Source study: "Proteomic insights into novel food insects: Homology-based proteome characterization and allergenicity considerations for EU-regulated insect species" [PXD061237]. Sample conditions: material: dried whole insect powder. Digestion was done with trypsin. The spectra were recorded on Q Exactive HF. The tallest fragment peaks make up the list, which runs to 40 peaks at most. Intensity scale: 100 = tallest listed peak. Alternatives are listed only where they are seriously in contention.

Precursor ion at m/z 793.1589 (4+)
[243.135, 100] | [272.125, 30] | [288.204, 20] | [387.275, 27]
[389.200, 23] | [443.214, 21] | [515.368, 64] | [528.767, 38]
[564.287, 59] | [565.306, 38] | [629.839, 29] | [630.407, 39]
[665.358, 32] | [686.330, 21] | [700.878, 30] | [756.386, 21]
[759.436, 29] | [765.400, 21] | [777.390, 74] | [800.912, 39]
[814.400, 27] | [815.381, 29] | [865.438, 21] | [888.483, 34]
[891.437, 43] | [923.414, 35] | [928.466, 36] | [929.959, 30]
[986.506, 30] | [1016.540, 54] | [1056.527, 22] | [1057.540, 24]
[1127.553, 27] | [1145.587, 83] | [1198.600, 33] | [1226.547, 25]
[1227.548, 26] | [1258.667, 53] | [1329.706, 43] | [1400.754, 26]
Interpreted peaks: 243.135 (b2), 272.125 (int(AEA)), 288.204 (y2), 387.275 (y3), 443.214 (b4), 515.368 (y4), 528.767 (b9++), 564.287 (b10++), 629.839 (y10++), 665.358 (y11++), 700.878 (y12++), 756.386 (y13-H2O++), 759.436 (y6), 765.400 (y13++), 800.912 (y14++), 815.381 (b7), 865.438 (y15++), 888.483 (y7), 928.466 (b8), 929.959 (y16++), 986.506 (y17++), 1016.540 (y8), 1056.527 (b9), 1057.540 (y19++), 1127.553 (b10), 1145.587 (y9), 1198.600 (b11), 1258.667 (y10), 1329.706 (y11), 1400.754 (y12)
Best hit: LEAEKDELQAALEEAEAALEQEEN[Deamidated]KVLR
Probability correct: 0.99
Modifications: deamidation on N24 | Calculated mass: 3168.5674 Da | Precursor error: +12.3 ppm | Matched intensity: 76% | Bonds covered: 21 of 27